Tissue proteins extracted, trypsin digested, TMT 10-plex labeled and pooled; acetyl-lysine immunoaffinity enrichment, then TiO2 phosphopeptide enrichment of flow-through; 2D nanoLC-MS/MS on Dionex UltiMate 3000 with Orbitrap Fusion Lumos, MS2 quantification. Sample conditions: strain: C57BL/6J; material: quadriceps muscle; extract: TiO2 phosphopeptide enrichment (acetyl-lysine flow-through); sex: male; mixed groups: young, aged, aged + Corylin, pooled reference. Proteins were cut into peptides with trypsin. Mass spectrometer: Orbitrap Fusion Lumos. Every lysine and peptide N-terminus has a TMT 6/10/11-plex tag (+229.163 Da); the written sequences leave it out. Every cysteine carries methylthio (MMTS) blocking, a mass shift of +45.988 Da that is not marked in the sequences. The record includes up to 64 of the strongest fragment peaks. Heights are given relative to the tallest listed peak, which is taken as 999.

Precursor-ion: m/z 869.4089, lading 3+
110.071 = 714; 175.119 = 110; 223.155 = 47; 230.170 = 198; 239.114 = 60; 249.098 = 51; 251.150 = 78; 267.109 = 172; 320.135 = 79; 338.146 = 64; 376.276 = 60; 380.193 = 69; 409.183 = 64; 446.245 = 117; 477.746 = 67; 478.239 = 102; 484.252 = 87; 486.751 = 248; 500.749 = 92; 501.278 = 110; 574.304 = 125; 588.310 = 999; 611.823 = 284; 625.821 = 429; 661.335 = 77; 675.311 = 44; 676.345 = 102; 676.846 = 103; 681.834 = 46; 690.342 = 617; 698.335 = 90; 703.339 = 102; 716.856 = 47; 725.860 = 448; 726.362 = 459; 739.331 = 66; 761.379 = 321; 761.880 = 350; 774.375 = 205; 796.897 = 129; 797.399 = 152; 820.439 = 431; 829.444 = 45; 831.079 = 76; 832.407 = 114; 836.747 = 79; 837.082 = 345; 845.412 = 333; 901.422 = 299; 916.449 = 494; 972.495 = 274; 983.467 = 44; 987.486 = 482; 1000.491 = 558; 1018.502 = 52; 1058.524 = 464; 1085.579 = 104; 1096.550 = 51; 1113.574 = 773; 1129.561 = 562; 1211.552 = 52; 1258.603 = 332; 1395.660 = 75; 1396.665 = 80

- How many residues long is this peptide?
  The peptide has 24 residues.

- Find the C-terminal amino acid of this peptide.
  R, that is, arginine.

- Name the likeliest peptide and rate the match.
  1. SEQSNGS[Phospho]VLHEAAAAAADSPAGTR	0.85
2. SEQS[Phospho]NGSVLHEAAAAAADSPAGTR	0.10
These differ only in where the modification sits.

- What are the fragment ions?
  110.07: imm. H
175.12: y(1)
223.16: int LH-CO
230.17: intact tag
239.11: int HE-CO
249.10: int HE-H2O
251.15: int LH
267.11: int HE
320.14: int HEA-H2O
338.15: int HEA
380.19: int LHE
409.18: int HEAA
446.25: b(2)
484.25: y(5)-NH3
501.28: y(5)
574.30: b(3)
588.31: y(6)
625.82: b(10)-H3PO4^2+
661.34: b(4)
690.34: b(11)-H3PO4^2+
698.34: y(15)^2+
703.34: y(7)
725.86: b(12)-H3PO4^2+
726.36: b(12)-H3PO4^2+ isotope
739.33: b(11)^2+
761.38: b(13)-H3PO4^2+
761.88: b(13)-H3PO4^2+ isotope
774.38: y(8)
796.90: b(14)-H3PO4^2+
797.40: b(14)-H3PO4^2+ isotope
832.41: b(6)
836.75: parent-H3PO4^3+
845.41: y(9)
901.42: b(7)-H3PO4
916.45: y(10)
987.49: y(11)
1000.49: b(8)-H3PO4
1058.52: y(12)
1113.57: b(9)-H3PO4
1129.56: y(13)
1211.55: b(9)
1258.60: y(14)
1395.66: y(15)
1396.67: y(15) isotope

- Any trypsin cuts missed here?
  No missed sites.